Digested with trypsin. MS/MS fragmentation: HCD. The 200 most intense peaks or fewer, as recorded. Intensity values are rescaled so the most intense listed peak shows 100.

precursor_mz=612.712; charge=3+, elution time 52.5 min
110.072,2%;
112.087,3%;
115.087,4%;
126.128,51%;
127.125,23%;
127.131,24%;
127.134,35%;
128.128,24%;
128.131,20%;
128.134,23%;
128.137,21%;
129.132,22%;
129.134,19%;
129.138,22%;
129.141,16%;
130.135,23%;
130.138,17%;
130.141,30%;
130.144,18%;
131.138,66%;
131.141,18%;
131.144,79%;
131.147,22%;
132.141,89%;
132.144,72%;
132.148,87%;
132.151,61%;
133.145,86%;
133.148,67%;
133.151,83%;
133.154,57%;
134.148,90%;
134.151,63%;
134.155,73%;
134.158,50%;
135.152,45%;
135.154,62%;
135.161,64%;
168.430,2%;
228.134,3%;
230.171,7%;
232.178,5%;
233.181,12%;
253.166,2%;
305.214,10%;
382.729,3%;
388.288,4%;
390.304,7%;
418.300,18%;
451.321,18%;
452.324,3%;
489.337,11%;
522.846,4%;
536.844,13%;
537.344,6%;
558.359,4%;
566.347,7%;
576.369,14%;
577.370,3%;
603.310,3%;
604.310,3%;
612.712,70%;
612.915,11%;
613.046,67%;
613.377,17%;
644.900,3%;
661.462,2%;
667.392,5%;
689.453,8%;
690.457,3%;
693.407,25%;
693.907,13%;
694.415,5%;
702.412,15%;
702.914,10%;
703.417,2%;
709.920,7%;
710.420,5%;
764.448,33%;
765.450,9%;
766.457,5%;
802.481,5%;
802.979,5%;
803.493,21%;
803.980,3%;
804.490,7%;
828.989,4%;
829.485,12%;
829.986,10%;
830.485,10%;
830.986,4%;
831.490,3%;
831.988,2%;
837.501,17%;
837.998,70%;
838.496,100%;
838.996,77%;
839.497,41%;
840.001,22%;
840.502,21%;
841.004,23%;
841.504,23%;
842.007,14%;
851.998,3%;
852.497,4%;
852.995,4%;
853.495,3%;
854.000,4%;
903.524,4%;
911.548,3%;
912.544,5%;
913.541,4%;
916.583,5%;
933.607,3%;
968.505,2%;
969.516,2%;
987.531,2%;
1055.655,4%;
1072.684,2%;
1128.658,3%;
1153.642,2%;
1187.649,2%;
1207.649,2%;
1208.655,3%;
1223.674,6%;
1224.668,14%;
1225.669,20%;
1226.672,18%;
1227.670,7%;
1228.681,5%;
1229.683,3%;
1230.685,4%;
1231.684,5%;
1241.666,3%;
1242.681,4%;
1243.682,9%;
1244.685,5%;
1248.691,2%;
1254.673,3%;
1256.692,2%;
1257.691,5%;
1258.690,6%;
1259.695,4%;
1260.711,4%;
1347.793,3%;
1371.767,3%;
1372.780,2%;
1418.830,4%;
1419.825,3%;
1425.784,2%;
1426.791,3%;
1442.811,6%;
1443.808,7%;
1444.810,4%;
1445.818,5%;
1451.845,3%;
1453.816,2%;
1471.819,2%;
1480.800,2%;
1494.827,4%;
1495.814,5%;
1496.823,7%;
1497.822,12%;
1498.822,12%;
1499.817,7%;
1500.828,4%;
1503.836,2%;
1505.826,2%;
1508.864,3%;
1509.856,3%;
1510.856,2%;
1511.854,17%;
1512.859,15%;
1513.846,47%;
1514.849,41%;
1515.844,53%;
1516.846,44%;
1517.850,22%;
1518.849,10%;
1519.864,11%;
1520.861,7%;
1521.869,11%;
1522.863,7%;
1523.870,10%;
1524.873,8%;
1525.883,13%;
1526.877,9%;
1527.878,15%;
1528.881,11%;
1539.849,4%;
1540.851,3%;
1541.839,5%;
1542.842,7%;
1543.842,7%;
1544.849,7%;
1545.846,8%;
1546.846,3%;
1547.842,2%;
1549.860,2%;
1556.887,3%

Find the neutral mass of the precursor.
That works out to 1835.114 Da: (m/z − 1.00728) × 3.

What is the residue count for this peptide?
The peptide has 11 residues.

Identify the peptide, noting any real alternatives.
{"[TMTpro]-LASLNLRPTDK[TMTpro]": "99%"}

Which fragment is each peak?
112.087 [immonium R-NH3]; 126.128 [reporter ion]; 127.125 [reporter ion]; 127.131 [reporter ion]; 127.134 [reporter ion]; 128.128 [reporter ion]; 128.131 [reporter ion]; 128.134 [reporter ion]; 128.137 [reporter ion]; 129.132 [reporter ion]; 129.134 [reporter ion]; 129.138 [reporter ion]; 129.141 [reporter ion]; 130.135 [reporter ion]; 130.138 [reporter ion]; 130.141 [reporter ion]; 130.144 [reporter ion]; 131.138 [reporter ion]; 131.141 [reporter ion]; 131.144 [reporter ion]; 131.147 [reporter ion]; 132.141 [reporter ion]; 132.144 [reporter ion]; 132.148 [reporter ion]; 132.151 [reporter ion]; 133.145 [reporter ion]; 133.148 [reporter ion]; 133.151 [reporter ion]; 133.154 [reporter ion]; 134.148 [reporter ion]; 134.151 [reporter ion]; 134.155 [reporter ion]; 134.158 [reporter ion]; 135.152 [reporter ion]; 135.154 [reporter ion]; 135.161 [reporter ion]; 305.214 [cleaved tag]; 382.729 [y4++]; 390.304 [a1]; 418.300 [b1]; 451.321 [y1]; 452.324 [y1 iso1]; 489.337 [b2]; 536.844 [b7++]; 537.344 [b7++ iso1]; 558.359 [b3-H2O]; 566.347 [y2]; 576.369 [b3]; 577.370 [b3 iso1]; 612.712 [prec+++]; 613.046 [prec+++ iso1]; 613.377 [prec+++ iso2]; 661.462 [a4]; 667.392 [y3]; 689.453 [b4]; 690.457 [b4 iso1]; 693.407 [b10++]; 693.907 [b10++ iso1]; 694.415 [b10++ iso2]; 709.920 [y10++]; 710.420 [y10++ iso1]; 764.448 [y4]; 765.450 [y4 iso1]; 766.457 [y4 iso2]; 803.493 [b5]; 804.490 [b5 iso1]; 903.524 [y5-NH3]; 916.583 [b6]; 1055.655 [b7-NH3]; 1072.684 [b7]; 1347.793 [y9]; 1418.830 [y10]; 1419.825 [y10 iso1]

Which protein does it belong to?
Protein Hook homolog 2 (HOOK2, Q96ED9), residues 708 to 718.